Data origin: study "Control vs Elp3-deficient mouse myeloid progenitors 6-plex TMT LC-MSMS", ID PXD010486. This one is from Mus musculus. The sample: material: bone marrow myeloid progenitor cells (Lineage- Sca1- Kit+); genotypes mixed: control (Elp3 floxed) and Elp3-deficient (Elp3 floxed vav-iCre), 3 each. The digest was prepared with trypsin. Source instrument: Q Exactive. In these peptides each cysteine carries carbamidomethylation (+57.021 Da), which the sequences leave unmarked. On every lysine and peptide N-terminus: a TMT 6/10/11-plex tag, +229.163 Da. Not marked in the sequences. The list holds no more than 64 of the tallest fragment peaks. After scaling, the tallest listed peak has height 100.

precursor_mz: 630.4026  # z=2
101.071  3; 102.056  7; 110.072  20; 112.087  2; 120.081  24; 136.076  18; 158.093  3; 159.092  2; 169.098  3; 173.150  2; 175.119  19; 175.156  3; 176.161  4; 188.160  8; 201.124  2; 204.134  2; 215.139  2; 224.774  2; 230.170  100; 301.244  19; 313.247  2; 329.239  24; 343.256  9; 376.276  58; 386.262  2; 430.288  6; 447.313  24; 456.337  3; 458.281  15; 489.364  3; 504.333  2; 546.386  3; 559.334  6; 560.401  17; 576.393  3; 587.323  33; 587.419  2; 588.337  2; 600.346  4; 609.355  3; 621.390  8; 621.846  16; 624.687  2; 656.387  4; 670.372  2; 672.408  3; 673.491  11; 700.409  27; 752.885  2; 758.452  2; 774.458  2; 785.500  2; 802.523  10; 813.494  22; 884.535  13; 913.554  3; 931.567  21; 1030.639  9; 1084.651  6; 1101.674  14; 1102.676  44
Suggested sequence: VEELLAK (highly likely)
PTMs: only the fixed ones | Formula: C52[13C]8H104N10[15N]2O16 | Mass error: +0.3 ppm | Share of listed intensity explained: 59% | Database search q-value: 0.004 | Neutral mass: 1258.791 Da | Order not fixed by the main ion series: none
Assignments:
101.071  3 none; 102.056  7 imm. E; 110.072  20 none; 112.087  2 none; 120.081  24 none; 136.076  18 none; 158.093  3 none; 159.092  2 none; 169.098  3 none; 173.150  2 none; 175.119  19 none; 175.156  3 none; 176.161  4 none; 188.160  8 none; 201.124  2 none; 204.134  2 none; 215.139  2 none; 224.774  2 none; 230.170  100 whole tag; 301.244  19 a1; 313.247  2 none; 329.239  24 b1; 343.256  9 none; 376.276  58 y1; 386.262  2 none; 430.288  6 a2; 447.313  24 y2; 456.337  3 none; 458.281  15 b2; 489.364  3 none; 504.333  2 none; 546.386  3 none; 559.334  6 a3; 560.401  17 y3; 576.393  3 none; 587.323  33 b3; 587.419  2 none; 588.337  2 none; 600.346  4 none; 609.355  3 none; 621.390  8 none; 621.846  16 none; 624.687  2 none; 656.387  4 none; 670.372  2 none; 672.408  3 none; 673.491  11 none; 700.409  27 b4; 752.885  2 none; 758.452  2 none; 774.458  2 none; 785.500  2 y5-NH3; 802.523  10 y5; 813.494  22 b5; 884.535  13 b6; 913.554  3 y6-H2O; 931.567  21 y6; 1030.639  9 none; 1084.651  6 none; 1101.674  14 none; 1102.676  44 none